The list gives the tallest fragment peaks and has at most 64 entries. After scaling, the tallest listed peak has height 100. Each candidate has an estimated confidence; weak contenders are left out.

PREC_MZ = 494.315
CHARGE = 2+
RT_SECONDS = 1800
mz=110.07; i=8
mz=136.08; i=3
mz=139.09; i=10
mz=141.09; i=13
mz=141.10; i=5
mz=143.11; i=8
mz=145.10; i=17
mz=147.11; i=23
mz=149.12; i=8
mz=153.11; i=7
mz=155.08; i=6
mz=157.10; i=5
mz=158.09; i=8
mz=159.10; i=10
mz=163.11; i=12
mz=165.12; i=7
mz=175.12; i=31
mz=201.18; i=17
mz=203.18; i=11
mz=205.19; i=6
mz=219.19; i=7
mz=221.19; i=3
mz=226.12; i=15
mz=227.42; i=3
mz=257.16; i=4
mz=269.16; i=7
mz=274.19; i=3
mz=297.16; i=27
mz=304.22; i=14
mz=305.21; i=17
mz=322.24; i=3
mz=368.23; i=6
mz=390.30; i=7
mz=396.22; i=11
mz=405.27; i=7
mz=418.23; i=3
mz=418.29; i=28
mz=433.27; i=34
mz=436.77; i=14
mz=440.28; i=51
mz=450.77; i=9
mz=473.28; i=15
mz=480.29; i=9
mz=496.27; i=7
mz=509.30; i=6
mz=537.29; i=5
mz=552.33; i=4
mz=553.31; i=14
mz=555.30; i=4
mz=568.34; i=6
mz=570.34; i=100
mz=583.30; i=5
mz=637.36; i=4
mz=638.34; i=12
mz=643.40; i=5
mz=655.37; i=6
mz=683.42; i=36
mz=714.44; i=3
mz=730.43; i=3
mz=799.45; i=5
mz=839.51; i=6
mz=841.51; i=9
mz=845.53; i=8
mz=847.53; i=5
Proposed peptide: [+304.2054]-IPGAAVR
Match confidence: likely, 80%
Alternative assignments: [+304.2054]-LPGAAVR [long shot, 15%]
The sequence fits with Ile and with Leu.
Measured neutral mass: 986.615 Da
Peak assignments, taking the likeliest candidate:
m/z 158.09: y(1)-NH3
m/z 175.12: y(1)
m/z 226.12: internal-PGA
m/z 257.16: y(2)-NH3
m/z 274.19: y(2)
m/z 297.16: internal-PGAA
m/z 390.30: a(1)
m/z 396.22: internal-PGAAV
m/z 418.29: b(1)
m/z 473.28: y(5)
m/z 553.31: y(6)-NH3
m/z 570.34: y(6)
m/z 643.40: b(4)
m/z 714.44: b(5)

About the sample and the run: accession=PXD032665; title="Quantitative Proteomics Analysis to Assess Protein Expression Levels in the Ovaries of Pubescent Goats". Sample source (organism): Capra hircus. Digestion of the proteins employed trypsin. Instrument for these spectra: Q Exactive HF.